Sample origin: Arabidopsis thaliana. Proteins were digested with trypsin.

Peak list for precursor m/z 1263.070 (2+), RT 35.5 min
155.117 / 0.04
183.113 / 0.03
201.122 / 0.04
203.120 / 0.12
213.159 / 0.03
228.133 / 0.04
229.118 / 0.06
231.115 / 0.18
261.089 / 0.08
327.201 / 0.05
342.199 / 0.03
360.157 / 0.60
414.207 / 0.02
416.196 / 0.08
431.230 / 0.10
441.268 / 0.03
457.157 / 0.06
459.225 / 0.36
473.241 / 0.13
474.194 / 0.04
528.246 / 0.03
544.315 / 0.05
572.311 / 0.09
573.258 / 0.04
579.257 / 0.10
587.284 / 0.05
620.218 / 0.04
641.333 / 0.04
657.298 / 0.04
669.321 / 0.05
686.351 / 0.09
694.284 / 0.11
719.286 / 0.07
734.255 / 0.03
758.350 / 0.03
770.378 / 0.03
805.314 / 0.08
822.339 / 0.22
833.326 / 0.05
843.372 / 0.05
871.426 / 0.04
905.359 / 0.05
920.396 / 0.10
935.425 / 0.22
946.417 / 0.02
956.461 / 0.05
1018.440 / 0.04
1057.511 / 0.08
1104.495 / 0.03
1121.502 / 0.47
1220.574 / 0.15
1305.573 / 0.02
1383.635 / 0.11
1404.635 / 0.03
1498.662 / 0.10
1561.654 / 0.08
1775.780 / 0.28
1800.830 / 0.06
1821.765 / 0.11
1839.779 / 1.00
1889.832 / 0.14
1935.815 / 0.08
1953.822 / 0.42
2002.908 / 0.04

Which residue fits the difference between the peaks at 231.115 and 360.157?
The peaks are 129.042 apart, matching glutamate (E) with residue mass 129.043.

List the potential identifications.
VMEVINPEDDYVWIQDYHLM[Oxidation]
Confidence: probable
Alternative assignments: VMEVINPEDDYVWIQDYH[Oxidation]LM [unlikely]

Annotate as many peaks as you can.
- y3, 416.196
- y4, 579.257
- y5, 694.284
- y6, 822.339
- y7, 935.425
- y8, 1121.502
- y9, 1220.574
- y10, 1383.635
- y11, 1498.662
- y14, 1839.779
- y14++, 920.396
- y15, 1953.822
- b2, 231.115
- b3, 360.157
- b4, 459.225
- b5, 572.311
- b6, 686.351
- b12, 1404.635
- y6-NH3, 805.314
- y7-CH4SO, 871.426
- y8-CH4SO, 1057.511
- y14-CH4SO, 1775.780
- y14-H2O, 1821.765
- y15-CH4SO, 1889.832
- y15-H2O, 1935.815
- y16-CH4SO, 2002.908
- b6-NH3, 669.321
- a2, 203.120
- a4, 431.230
- a5, 544.315
- internal-EV-CO, 201.122
- internal-VI, 213.159
- internal-IN, 228.133
- internal-EV, 229.118
- internal-ME, 261.089
- internal-VIN, 327.201
- internal-EVI, 342.199
- internal-PEDD, 457.157
- internal-MEVI, 473.241
- internal-PEDDY, 620.218
- internal-PEDDYV, 719.286

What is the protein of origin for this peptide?
Probable alpha,alpha-trehalose-phosphate synthase [UDP-forming] 8 (TPS8, Q0WUI9), residues 189 to 208; it is shared, with other genes numbering 3.

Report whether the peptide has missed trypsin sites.
No site was missed.